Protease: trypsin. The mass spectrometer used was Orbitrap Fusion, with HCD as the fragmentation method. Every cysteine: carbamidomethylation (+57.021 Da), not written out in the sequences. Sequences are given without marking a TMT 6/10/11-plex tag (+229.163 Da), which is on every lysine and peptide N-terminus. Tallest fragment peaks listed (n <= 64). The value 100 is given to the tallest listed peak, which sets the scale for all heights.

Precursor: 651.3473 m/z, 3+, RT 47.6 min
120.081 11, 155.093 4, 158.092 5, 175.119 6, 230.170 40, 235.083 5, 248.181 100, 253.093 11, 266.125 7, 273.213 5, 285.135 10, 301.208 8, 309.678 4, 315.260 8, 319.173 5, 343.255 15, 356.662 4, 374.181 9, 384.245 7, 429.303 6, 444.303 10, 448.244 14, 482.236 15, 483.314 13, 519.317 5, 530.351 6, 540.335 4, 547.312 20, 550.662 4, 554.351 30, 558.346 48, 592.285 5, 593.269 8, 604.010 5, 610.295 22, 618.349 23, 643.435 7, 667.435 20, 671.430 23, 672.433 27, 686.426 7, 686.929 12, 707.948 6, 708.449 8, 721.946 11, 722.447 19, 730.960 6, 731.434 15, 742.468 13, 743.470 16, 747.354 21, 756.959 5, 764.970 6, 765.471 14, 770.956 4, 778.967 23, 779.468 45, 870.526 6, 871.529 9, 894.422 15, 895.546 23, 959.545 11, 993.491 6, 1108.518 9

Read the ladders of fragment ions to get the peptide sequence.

The 3+ precursor ion, m/z 651.3473, has neutral mass 1951.020 Da.

y-ion ladder, read starting at the C-terminus, from H2O plus a proton (19.018):
y1 175.119: +156.101 = R
y3 319.173: +144.054 = tentatively G + S, order unknown
y4 482.236: +163.063 = Y
y5 610.295: +128.059 = Q
y6 747.354: +137.059 = H
y7 894.422: +147.068 = F
y8 993.491: +99.069 = V
y9 1108.518: +115.027 = D
How far from the last y ion to MH+? 843.51 = a stretch of undetermined residues

The b-ion series, read from the N-terminus, with a start of 1.007 (one proton):
b1 301.208: +300.201 = A with the terminal +229.16
b2 448.244: +147.036 = M(+15.99)
b3 547.312: +99.068 = V
b4 618.349: +71.037 = A
b5 731.434: +113.085 = L/I
b7 959.545: +228.111 = tentatively D + L/I, or E + V, or M + P, order unknown

Between the cleavages of b 731.434 and y 1108.518, by the precursor mass: 113.08 = L/I

Reading, N- to C-terminus: AM(ox)VALLDVFHQY[144.054 Da]R (unresolved stretches are given as masses). Any L could be I.

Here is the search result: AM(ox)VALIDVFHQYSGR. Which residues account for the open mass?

144.054 Da is SG, whose residues add up to 144.053.
Total: 1951.019 Da calculated, 1951.020 Da from the precursor.

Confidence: confident
Annotated peaks: 230.170 is cleaved tag; 554.351 is b4-CH4SO; 895.546 is b7-CH4SO; 618.349 is b4; 610.295 is y5; 747.354 is y6; 667.435 is b5-CH4SO; 547.312 is b3; 482.236 is y4; 731.434 is b5; 894.422 is y7; 448.244 is b2; 483.314 is b3-CH4SO; 120.081 is immonium F; 959.545 is b7; 374.181 is y6^2; 1108.518 is y9; 301.208 is b1; 593.269 is y5-NH3; 384.245 is b2-CH4SO; 993.491 is y8; 175.119 is y1; 592.285 is y5-H2O; 519.317 is a3; 319.173 is y3; 158.092 is y1-NH3; 273.213 is a1